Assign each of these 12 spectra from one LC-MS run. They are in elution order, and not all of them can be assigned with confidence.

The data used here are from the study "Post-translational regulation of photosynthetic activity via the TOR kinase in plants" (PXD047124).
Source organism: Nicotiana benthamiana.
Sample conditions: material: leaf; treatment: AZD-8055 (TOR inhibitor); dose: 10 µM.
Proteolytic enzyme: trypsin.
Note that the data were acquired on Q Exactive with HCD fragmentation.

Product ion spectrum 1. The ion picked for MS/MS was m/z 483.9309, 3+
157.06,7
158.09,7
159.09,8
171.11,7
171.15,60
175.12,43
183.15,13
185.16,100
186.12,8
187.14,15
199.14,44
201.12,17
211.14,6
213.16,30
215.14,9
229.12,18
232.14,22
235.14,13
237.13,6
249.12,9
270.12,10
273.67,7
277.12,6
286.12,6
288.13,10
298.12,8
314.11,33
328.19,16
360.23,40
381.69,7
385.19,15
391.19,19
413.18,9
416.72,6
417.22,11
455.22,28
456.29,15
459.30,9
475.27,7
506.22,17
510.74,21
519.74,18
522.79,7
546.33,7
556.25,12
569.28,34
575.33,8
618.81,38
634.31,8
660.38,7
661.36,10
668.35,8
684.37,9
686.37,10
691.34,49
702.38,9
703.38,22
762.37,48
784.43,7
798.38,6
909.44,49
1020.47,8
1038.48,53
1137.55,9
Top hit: LVVVEFAGKDSER with an M+1 precursor
Assignment confidence: confident, 99%
Assigned peaks: 158.09 [y1-NH3], 171.15 [internal-VV-CO], 175.12 [y1], 185.16 [a2], 186.12 [internal-GK], 199.14 [internal-VV], 201.12 [internal-VE-CO], 213.16 [b2], 229.12 [internal-VE], 249.12 [internal-EF-CO], 277.12 [internal-EF], 328.19 [internal-VVE], 381.69 [y7++], 391.19 [y3], 455.22 [y8++], 506.22 [y4], 510.74 [y9-H2O++], 519.74 [y9++], 569.28 [y10++], 618.81 [y11++], 634.31 [y5], 668.35 [y12++], 691.34 [y6], 762.37 [y7], 909.44 [y8], 1020.47 [y9-H2O], 1038.48 [y9], 1137.55 [y10]

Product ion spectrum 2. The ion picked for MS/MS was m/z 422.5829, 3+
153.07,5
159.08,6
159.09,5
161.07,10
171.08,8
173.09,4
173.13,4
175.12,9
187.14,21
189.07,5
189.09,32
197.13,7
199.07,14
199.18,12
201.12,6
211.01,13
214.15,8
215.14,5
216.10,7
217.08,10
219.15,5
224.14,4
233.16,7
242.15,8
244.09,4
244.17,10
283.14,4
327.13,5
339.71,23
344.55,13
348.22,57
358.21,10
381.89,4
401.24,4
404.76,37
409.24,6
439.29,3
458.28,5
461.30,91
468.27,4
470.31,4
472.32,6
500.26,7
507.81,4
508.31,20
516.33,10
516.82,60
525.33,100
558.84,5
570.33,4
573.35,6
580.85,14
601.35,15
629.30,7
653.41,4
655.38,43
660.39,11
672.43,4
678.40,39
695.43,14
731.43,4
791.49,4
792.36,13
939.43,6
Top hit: DTQLIPIRRPG
Assignment confidence: confident, 99%
Assigned peaks: 173.09 [y2], 189.09 [a2], 199.07 [b2-H2O], 214.15 [internal-QL-CO], 217.08 [b2], 242.15 [internal-QL], 327.13 [b3-H2O], 339.71 [y6-NH3++], 348.22 [y6++], 404.76 [y7++], 461.30 [y8++], 468.27 [y4-NH3], 516.82 [y9-NH3++], 525.33 [y9++], 678.40 [y6-NH3], 695.43 [y6], 791.49 [y7-NH3]

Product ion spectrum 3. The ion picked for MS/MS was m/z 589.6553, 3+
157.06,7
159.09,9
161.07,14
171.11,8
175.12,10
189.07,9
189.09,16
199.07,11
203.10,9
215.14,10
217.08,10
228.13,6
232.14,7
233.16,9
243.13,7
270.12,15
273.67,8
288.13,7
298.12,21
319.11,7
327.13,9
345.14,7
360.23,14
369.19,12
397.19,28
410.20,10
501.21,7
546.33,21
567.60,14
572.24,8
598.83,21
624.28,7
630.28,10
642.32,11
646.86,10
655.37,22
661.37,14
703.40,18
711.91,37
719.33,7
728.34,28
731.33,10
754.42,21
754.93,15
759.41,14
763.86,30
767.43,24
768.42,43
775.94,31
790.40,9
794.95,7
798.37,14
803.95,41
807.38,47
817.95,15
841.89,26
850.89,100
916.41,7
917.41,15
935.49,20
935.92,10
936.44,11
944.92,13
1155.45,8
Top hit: DTQLIPIRRPGSNSVN
Assignment confidence: fairly confident, 90%
Assigned peaks: 189.09 [a2], 199.07 [b2-H2O], 217.08 [b2], 327.13 [b3-H2O], 345.14 [b3], 598.83 [y11++], 646.86 [y12-NH3++], 655.37 [y12++], 703.40 [y13-NH3++], 711.91 [y13++], 759.41 [b14-H2O++], 767.43 [y14-NH3++], 768.42 [b14++], 775.94 [y14++], 817.95 [b15++]

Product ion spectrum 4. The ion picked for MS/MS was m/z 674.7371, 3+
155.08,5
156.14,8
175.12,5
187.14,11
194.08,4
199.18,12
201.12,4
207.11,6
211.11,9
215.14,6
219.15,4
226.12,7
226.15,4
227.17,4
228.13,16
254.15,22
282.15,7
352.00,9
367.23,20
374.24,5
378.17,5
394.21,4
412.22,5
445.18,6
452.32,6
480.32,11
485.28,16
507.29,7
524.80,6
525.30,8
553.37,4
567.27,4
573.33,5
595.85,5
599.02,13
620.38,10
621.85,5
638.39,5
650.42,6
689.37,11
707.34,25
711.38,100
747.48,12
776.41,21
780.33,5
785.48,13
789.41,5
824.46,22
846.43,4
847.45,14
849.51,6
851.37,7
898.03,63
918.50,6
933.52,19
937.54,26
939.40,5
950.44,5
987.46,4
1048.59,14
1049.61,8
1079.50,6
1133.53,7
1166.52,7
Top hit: VQPQLQARPSVAPPPPVIK
Assignment confidence: fairly confident, 90%
Assigned peaks: 211.11 [b2-NH3], 228.13 [b2], 374.24 [y7++], 553.37 [y5], 599.02 [y17+++], 620.38 [y12-H2O++], 650.42 [y6], 747.48 [y7], 785.48 [y15++], 849.51 [y16++], 898.03 [y17++]

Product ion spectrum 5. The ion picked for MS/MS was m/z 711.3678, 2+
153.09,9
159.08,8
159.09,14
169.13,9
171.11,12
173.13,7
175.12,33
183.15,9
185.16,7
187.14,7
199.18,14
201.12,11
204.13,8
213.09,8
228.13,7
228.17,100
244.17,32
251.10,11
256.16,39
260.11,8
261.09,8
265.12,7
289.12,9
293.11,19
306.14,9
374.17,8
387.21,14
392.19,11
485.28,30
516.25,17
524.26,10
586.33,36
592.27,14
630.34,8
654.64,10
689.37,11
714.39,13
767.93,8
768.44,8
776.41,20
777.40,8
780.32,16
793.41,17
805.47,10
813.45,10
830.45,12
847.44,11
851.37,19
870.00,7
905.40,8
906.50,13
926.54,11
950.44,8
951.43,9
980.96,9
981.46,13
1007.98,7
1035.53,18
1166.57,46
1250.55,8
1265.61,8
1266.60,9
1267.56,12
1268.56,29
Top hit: [Carbamidomethyl]-VVMELYADTVPK
Assignment confidence: leaning, 65%
Assigned peaks: 228.17 [a2], 244.17 [y2], 256.16 [b2], 374.17 [internal-MEL], 387.21 [b3], 516.25 [b4], 630.34 [y6], 793.41 [y7], 1035.53 [y9], 1166.57 [y10]

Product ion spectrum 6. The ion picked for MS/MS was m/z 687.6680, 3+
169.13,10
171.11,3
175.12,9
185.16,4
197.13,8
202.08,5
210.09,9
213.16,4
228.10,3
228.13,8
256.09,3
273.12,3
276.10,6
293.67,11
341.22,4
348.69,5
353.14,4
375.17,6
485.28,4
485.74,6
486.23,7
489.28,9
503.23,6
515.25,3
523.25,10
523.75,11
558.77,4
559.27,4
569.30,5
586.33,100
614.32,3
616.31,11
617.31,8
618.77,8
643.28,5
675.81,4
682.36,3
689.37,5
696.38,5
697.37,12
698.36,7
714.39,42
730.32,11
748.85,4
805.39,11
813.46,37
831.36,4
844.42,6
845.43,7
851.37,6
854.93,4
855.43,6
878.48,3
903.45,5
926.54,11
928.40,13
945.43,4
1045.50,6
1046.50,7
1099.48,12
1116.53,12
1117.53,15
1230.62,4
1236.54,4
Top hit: not identified

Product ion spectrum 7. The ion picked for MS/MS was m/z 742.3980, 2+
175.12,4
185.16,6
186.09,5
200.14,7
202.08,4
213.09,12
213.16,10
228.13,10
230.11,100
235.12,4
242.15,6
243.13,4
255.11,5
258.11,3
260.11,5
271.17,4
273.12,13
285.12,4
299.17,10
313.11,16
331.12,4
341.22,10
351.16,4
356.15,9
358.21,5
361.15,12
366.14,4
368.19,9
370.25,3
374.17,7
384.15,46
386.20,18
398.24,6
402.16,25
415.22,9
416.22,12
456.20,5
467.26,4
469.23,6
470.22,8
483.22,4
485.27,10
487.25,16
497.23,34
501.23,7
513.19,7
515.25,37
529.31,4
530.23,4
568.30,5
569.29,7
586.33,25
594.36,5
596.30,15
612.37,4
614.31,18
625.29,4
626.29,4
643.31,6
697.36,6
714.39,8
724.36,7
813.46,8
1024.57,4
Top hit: LLGQVTIANGGVMPN
Assignment confidence: doubtful, 25%
Other contenders: ILGQVTIANGGVMPN - doubtful, 25%
The sequence fits with Ile and with Leu.
Assigned peaks (first sequence): 213.09 [y2-NH3], 230.11 [y2], 361.15 [y3], 594.36 [b6-H2O], 612.37 [b6], 1024.57 [b11]

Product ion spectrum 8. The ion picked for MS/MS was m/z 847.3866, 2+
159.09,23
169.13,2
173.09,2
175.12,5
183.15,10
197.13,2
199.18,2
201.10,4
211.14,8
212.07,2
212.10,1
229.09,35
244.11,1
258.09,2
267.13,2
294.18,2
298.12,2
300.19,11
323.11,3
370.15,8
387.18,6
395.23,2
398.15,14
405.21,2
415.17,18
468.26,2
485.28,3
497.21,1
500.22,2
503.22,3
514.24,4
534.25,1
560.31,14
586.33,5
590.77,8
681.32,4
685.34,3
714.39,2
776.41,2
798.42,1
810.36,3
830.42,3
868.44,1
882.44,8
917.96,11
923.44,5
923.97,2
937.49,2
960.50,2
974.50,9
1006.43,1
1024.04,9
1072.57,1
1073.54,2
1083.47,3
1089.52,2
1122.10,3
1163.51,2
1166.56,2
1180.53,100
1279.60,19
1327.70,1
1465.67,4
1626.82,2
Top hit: [Carbamidomethyl]-NGWVPC[Carbamidomethyl]LEFETER
Assignment confidence: leaning, 65%
Assigned peaks: 159.09 [imm. W], 169.13 [internal-VP-CO], 175.12 [y1], 197.13 [internal-VP], 201.10 [a2], 212.07 [b2-NH3], 229.09 [b2], 244.11 [internal-GW], 258.09 [internal-PC[Carbamidomethyl]], 387.18 [a3], 398.15 [b3-NH3], 405.21 [y3], 415.17 [b3], 497.21 [b4-NH3], 500.22 [internal-PC[Carbamidomethyl]LE], 514.24 [b4], 534.25 [y4], 590.77 [y9++], 681.32 [y5], 810.36 [y6], 923.44 [y7], 1083.47 [y8], 1163.51 [y9-NH3], 1180.53 [y9], 1279.60 [y10], 1465.67 [y11]

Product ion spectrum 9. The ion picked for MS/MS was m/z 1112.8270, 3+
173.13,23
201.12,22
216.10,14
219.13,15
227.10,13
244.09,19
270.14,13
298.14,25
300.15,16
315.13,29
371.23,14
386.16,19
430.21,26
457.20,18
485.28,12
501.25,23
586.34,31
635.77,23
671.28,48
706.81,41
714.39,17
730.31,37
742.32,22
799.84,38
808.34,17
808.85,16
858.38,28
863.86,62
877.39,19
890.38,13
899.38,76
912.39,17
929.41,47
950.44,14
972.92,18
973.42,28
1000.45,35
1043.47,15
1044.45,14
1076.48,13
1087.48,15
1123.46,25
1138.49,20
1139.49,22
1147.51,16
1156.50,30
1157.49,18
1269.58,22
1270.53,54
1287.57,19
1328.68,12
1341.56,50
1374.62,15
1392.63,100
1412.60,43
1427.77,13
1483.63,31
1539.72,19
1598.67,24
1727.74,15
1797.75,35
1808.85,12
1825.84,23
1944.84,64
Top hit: APEAAWNHDMFAAADQAFPFGQAGGDQAASSIS
Assignment confidence: fairly confident, 90%
Assigned peaks: 201.12 [y2-H2O], 216.10 [internal-DQ-CO], 219.13 [y2], 227.10 [internal-PE], 244.09 [internal-DQ], 270.14 [a3], 298.14 [b3], 315.13 [internal-ADQ], 386.16 [internal-AADQ], 430.21 [internal-PFGQ], 501.25 [internal-PFGQA], 635.77 [b11++], 671.28 [b12++], 706.81 [b13++], 742.32 [b14++], 799.84 [b15++], 863.86 [b16++], 877.39 [b8], 890.38 [b17-H2O++], 899.38 [b17++], 972.92 [b18++], 973.42 [b18++ M+1], 1123.46 [b10], 1270.53 [b11], 1341.56 [b12], 1374.62 [y15-H2O], 1392.63 [y15], 1412.60 [b13], 1483.63 [b14], 1539.72 [y16], 1598.67 [b15], 1797.75 [b17], 1944.84 [b18]

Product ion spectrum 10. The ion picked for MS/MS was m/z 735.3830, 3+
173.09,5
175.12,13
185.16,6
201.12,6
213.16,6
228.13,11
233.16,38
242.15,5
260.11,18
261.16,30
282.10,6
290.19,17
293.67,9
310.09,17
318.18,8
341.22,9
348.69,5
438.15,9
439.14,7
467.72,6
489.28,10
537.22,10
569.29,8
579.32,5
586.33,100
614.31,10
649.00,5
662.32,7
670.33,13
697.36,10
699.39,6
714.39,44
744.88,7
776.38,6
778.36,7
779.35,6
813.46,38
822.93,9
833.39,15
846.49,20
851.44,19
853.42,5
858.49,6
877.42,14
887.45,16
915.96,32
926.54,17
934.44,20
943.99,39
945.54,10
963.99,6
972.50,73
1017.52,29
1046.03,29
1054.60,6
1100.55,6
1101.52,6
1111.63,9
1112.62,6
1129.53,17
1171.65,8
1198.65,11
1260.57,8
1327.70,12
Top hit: IFLENVIRDAVTYTEH[Carbamidomethyl]AR
Assignment confidence: tentative, 60%
Other contenders: IFLENVIRDAVTYTE[Carbamidomethyl]HAR - doubtful, 15%
The doubt is over which residue is modified.
Assigned peaks (first sequence): 175.12 [y1], 185.16 [internal-VI-CO], 201.12 [internal-VT], 213.16 [internal-VI], 233.16 [a2], 261.16 [b2], 467.72 [y7++], 586.33 [b10++], 670.33 [y5], 744.88 [y12++], 833.39 [y6], 851.44 [y14++], 915.96 [y15++], 934.44 [y7], 963.99 [y16-NH3++], 972.50 [y16++], 1046.03 [y17++], 1171.65 [b10]

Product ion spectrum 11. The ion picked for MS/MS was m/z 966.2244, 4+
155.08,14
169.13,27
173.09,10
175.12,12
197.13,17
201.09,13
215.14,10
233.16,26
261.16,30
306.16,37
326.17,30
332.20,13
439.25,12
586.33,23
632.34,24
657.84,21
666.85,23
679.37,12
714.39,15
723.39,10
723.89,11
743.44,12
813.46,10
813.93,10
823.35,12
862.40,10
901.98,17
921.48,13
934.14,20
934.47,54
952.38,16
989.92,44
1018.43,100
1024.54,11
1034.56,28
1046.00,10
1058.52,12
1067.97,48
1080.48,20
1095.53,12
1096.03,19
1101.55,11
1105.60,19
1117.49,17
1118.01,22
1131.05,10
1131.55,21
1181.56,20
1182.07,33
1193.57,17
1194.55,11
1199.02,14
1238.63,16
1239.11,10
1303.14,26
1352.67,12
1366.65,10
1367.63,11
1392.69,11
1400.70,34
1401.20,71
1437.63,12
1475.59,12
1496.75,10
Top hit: ITAQGLEHAIAGTSLYVVGPDDDVEDIKEAAMEDMR with an M+2 precursor
Assignment confidence: fairly confident, 90%
Assigned peaks: 175.12 [y1], 197.13 [b2-H2O], 215.14 [b2], 306.16 [y2], 632.34 [b13++], 666.85 [b14-H2O++], 723.39 [b15-H2O++], 723.89 [b15-NH3++], 813.93 [b16++], 823.35 [y7], 921.48 [b9], 952.38 [y8], 989.92 [y17++], 1018.43 [y18++], 1034.56 [b10], 1067.97 [y19++], 1080.48 [y9], 1105.60 [b11], 1117.49 [y20++], 1193.57 [y10], 1199.02 [y21++], 1437.63 [y12]

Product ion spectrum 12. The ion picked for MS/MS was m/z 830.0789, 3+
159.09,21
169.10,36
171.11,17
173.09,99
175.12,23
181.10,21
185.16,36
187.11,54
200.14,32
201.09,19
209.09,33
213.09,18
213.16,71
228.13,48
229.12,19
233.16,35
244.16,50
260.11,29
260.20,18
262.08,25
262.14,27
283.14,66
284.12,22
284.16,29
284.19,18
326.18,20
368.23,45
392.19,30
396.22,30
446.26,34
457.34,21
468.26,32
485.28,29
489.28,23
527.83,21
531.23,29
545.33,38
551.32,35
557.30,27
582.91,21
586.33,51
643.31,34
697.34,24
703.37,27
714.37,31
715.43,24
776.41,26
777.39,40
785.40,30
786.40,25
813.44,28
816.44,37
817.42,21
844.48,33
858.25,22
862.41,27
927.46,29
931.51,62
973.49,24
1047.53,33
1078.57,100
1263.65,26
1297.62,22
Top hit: LVVNMIM[Oxidation]GSMMNAFSEGIVLADK with an M+2 precursor
Assignment confidence: tentative, 40%
Other contenders: LVVNMIMGSMM[Oxidation]NAFSEGIVLADK with an M+2 precursor - doubtful, 30%; LVVNMIMGSM[Oxidation]MNAFSEGIVLADK with an M+2 precursor - doubtful, 20%; LVVNM[Oxidation]IMGSMMNAFSEGIVLADK with an M+2 precursor - doubtful, 5%
The doubt is over which residue is modified.
Assigned peaks (first sequence): 185.16 [a2], 213.16 [b2], 262.14 [y2], 446.26 [y4], 545.33 [y5], 715.43 [y7], 844.48 [y8], 931.51 [y9], 1078.57 [y10], 1263.65 [y12]